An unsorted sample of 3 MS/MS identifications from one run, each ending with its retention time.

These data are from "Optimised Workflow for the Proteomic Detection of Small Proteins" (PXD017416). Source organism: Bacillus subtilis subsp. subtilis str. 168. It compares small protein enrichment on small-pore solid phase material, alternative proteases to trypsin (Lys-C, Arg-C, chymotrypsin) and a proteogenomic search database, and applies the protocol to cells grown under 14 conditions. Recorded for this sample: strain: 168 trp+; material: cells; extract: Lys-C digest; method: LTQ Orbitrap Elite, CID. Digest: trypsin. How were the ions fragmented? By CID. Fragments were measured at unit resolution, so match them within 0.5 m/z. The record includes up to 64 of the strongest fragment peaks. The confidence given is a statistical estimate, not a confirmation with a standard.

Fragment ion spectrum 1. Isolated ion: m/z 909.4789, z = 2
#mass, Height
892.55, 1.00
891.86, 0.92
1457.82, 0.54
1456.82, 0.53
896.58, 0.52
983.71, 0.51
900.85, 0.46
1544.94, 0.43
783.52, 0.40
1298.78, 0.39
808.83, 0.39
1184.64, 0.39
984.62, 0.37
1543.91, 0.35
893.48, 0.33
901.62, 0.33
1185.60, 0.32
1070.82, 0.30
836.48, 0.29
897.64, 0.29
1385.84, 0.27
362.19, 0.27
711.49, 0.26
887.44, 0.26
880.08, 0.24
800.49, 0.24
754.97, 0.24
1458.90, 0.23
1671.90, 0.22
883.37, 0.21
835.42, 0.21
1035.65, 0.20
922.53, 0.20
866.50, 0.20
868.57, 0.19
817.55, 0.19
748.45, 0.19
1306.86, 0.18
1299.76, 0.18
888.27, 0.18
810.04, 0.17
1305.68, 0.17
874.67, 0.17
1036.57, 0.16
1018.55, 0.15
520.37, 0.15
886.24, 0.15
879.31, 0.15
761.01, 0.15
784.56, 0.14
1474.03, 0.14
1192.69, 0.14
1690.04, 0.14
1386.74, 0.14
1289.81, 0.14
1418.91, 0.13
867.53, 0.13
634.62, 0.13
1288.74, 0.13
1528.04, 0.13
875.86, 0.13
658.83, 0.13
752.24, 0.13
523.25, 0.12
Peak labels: b_14 isotope 1457.82; b_14 1456.82; b_8 896.58; b_9 983.71; precursor-H2O++ 900.85; b_7 783.52; b_12 1298.78; b_11 1184.64; b_9 isotope 984.62; b_15 1543.91; b_11 isotope 1185.60; b_10 1070.82; b_8 isotope 897.64; b_13 1385.84; y_3 362.19; b_16 1671.90; y_8 835.42; y_10 1035.65; y_9 922.53; a_8 868.57; y_15++ or y_8-H2O 817.55; y_7 748.45; b_12 isotope 1299.76; y_12 1305.68; y_10 isotope 1036.57; y_10-NH3 1018.55; y_5 520.37; b_7 isotope 784.56; b_13 isotope 1386.74; y_13 1418.91; y_6 634.62; y_12-NH3 1288.74
First choice: ALNTLNRLSSNNSASQK
ID confidence: very high, 99%
Runners-up: none
Recorded at 30.8 min

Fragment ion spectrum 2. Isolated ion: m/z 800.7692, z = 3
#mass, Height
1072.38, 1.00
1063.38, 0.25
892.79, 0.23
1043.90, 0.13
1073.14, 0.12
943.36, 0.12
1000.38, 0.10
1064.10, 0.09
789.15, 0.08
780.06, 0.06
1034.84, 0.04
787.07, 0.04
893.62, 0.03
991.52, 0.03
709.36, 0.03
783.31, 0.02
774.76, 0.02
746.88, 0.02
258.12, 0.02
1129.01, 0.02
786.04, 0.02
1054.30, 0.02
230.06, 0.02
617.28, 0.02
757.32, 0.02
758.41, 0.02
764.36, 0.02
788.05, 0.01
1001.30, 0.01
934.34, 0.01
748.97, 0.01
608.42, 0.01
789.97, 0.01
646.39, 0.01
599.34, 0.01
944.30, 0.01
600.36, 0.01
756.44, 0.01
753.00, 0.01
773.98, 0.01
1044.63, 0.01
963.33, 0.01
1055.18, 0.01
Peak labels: y_20++ or b_10 1072.38; y_20-H2O++ or y_20-NH3++ 1063.38; y_16++ 892.79; y_19++ 1043.90; y_17++ 943.36; y_18++ 1000.38; b_2 258.12; y_21++ 1129.01
First choice: (cam)-SLGSNTPINMIRATLQGLSELK
ID confidence: high, 85%
Runners-up: anything else [very low, 15%]
Recorded at 148.7 min

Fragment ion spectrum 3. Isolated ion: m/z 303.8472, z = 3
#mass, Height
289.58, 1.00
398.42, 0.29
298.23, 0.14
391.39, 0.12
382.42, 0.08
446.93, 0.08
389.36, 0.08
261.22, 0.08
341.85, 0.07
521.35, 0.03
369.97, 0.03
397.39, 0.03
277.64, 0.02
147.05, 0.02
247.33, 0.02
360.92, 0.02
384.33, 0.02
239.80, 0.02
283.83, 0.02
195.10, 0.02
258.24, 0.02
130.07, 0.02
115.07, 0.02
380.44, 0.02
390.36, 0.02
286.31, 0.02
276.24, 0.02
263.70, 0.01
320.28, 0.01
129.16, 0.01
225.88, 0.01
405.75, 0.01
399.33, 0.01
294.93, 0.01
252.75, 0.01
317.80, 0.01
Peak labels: y_6++ 398.42; precursor-H2O+++ 298.23; b_6++ 382.42; b_4++ 261.22; y_5++ 341.85; b_4 521.35; y_1 147.05; b_3 384.33
First choice: (carb)-AIRHLEK
ID confidence: high, 90%
Runners-up: none
Recorded at 18.2 min